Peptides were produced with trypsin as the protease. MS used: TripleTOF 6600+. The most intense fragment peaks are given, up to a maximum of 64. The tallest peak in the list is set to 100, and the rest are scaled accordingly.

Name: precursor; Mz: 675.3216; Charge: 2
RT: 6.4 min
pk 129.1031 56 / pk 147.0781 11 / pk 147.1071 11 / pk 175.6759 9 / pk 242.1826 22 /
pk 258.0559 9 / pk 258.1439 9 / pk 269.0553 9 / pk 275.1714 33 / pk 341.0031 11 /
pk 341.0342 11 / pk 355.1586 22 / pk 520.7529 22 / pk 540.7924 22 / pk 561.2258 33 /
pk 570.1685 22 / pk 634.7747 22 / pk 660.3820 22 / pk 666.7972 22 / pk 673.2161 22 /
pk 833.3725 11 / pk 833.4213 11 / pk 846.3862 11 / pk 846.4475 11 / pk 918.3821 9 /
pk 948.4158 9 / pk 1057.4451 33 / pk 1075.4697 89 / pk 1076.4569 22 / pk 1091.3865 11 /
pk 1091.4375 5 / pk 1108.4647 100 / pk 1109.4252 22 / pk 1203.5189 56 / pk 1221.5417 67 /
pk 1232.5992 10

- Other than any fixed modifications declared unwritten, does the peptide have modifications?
  Yes, report carbamidomethylation on C3.

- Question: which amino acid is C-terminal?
  Lysine (K).

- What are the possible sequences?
  KLC(cam)DESLNDQK
Confidence: 0.99

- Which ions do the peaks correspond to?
  1108.4647: y9
1075.4697: b9
1221.5417: y10
129.1031: y1-H2O
1203.5189: b10
275.1714: y2
1057.4451: b9-H2O
242.1826: b2
666.7972: precursor-NH3 2+
846.3862: b7
258.1439: y2-NH3
948.4158: y8
1091.4375: y9-NH3

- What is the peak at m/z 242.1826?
  The ion b2 gives the peak at m/z 242.1826; it corresponds to the first 2 residues (KL), charge 1+.